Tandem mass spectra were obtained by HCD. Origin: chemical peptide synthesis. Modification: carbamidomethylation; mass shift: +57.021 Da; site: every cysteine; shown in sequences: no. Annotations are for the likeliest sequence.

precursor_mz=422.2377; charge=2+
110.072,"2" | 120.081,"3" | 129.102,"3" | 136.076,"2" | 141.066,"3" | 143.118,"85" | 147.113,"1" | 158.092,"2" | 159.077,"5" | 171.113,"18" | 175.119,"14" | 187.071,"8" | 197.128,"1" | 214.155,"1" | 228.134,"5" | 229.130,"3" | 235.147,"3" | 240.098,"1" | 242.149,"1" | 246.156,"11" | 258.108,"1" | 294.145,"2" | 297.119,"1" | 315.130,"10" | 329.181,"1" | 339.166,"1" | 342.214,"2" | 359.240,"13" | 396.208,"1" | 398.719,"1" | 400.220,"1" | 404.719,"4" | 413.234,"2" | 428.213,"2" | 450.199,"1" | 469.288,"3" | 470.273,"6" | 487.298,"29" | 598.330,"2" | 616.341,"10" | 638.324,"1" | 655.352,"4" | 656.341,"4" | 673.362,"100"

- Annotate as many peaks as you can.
  - y1 +R, 175.119
- y2 +A, 246.156
- y3 +I, 359.240
- y4 +Q, 487.298
- y5 +E, 616.341
- y6 +G, 673.362
- b2 +GL, 171.113
- b3 +G, 228.134
- y1-NH3, 158.092
- y2-NH3, 229.130
- y3-NH3, 342.214
- y4-H2O, 469.288
- y4-NH3, 470.273
- y6-H2O, 655.352
- y6-NH3, 656.341
- b4-H2O, 339.166
- a2, 143.118
- prec-H2O(2+), 413.234
- GE-CO internal, 159.077
- GE internal, 187.071
- QI-CO internal, 214.155
- EQ-H2O internal, 240.098
- QI internal, 242.149
- EQ internal, 258.108
- GEQ-H2O internal, 297.119
- GEQ internal, 315.130
- LGEQ internal, 428.213

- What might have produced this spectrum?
  GLGEQIAR
Assignment confidence: confident

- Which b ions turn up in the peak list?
  b2 and b3.

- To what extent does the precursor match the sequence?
  The mass error is -0.2 ppm, as the calculated m/z is 422.2378.

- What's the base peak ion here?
  Peak at m/z 673.362, assigned y6: the last 6 residues (GEQIAR), charge 1+.

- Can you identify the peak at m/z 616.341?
  The annotation at m/z 616.341 is y5, which stands for the last 5 residues (EQIAR), charge 1+.